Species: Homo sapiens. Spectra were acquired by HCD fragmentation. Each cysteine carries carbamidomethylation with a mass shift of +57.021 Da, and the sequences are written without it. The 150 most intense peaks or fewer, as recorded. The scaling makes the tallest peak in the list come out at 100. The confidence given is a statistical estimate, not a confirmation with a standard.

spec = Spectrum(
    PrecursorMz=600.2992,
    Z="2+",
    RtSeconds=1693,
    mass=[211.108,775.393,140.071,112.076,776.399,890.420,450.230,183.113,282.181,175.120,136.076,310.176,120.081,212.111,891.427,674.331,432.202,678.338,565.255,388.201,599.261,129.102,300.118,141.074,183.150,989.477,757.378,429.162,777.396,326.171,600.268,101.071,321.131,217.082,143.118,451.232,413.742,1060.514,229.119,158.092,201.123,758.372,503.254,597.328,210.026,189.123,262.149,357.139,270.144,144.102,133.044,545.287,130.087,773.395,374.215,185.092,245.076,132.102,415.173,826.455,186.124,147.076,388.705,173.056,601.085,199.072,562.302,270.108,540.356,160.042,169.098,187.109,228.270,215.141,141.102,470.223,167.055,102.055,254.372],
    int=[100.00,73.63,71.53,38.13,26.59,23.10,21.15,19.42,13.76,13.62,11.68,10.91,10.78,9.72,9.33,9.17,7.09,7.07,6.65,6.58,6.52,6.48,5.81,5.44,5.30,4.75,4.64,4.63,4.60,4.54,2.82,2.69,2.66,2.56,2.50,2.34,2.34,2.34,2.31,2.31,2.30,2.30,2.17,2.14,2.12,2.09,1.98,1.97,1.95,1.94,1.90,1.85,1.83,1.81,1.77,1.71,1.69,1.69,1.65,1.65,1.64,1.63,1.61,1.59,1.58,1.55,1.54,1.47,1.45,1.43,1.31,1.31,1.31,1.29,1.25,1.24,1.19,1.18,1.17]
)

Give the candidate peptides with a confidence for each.
(ac)-PAVDPLDSTSR
Confidence: 99%

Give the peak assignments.
175.12 (y1); 262.15 (y2); 450.23 (y4); 565.26 (y5); 678.34 (y6); 775.39 (y7); 388.20 (y7^2); 890.42 (y8); 140.07 (b1); 211.11 (b2); 310.18 (b3); 158.09 (y1-17); 757.38 (y7-18); 758.37 (y7-17); 112.08 (a1); 183.11 (a2); 282.18 (a3); 201.12 (LD-28 internal); 229.12 (LD internal); 326.17 (DPL internal); 141.07 (b1 M+1); 212.11 (b2 M+1); 388.71 (y7^2 M+1); 451.23 (y4 M+1); 776.40 (y7 M+1); 777.40 (y7 M+2); 891.43 (y8 M+1)

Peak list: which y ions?
y1, y2, y4, y5, y6, y7 and y8.